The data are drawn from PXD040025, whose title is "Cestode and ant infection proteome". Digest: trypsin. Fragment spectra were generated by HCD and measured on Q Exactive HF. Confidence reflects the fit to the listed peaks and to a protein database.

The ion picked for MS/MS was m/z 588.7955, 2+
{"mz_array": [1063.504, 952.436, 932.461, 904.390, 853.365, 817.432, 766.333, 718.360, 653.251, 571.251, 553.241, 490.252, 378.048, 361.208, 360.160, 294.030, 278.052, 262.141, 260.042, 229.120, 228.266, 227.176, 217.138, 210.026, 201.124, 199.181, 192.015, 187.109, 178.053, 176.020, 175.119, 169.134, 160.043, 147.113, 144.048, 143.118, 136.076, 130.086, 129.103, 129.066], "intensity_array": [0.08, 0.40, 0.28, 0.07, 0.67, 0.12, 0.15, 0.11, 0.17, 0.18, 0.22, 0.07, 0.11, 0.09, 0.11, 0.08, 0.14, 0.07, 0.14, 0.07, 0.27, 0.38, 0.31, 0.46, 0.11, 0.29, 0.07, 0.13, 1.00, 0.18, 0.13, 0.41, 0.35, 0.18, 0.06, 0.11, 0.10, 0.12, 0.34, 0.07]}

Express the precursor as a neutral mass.
1175.576 Da, the result of (m/z minus 1.00728) times 2.

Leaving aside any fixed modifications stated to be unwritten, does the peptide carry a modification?
The answer is no.

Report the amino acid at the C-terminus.
The residue is lysine (K).

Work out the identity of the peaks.
mz,ion
147.113,y1 +K
262.141,y2 +D
361.208,y3 +V
490.252,y4 +E
718.360,y6 +VE
817.432,y7 +V
932.461,y8 +D
1063.504,y9 +M
360.160,b3 +LMD
129.103,y1-H2O
130.086,y1-NH3
217.138,a2

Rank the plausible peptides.
LMDVVEEVDK (confidence 0.99)

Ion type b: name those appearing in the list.
b3.

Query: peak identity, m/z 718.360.
m/z 718.360 corresponds to y6, i.e. the last 6 residues (VEEVDK), charge 1+.